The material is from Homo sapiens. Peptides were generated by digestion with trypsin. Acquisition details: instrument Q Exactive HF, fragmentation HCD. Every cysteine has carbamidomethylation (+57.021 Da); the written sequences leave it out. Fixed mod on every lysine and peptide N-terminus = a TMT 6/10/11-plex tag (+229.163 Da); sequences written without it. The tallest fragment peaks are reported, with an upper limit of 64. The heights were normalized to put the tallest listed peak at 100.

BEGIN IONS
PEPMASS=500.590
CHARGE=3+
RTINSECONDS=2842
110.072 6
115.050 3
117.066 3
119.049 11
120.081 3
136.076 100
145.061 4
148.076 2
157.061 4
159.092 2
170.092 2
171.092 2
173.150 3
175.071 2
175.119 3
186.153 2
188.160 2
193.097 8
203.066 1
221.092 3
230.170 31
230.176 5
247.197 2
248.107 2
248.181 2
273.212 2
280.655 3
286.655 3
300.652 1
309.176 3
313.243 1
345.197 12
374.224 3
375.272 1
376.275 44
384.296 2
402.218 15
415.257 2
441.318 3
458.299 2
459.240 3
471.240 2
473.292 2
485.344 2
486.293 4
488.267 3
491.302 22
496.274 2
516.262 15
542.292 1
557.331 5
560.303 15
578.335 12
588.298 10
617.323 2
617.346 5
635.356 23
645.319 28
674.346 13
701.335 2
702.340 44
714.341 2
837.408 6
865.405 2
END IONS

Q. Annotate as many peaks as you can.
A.
115.05: int(GG)
117.07: int(GS-CO)
136.08: immonium Y
145.06: int(GS)
159.09: immonium W
175.07: int(SD-CO)
193.10: int(GY-CO)
203.07: int(SD)
221.09: int(GY)
230.17: tag ion
309.18: y4-H2O++
345.20: b1+
374.22: a2+
376.28: y1+
402.22: b2+
473.29: y2-H2O+
491.30: y2+
560.30: a3+
578.34: y3+
588.30: b3+
617.32: a4+
617.35: y4-H2O+
635.36: y4+
645.32: b4+
674.35: a5+
702.34: b5+
837.41: a6+
865.41: b6+

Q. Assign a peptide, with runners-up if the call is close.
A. DGWGGYGSDK (confidence 99%)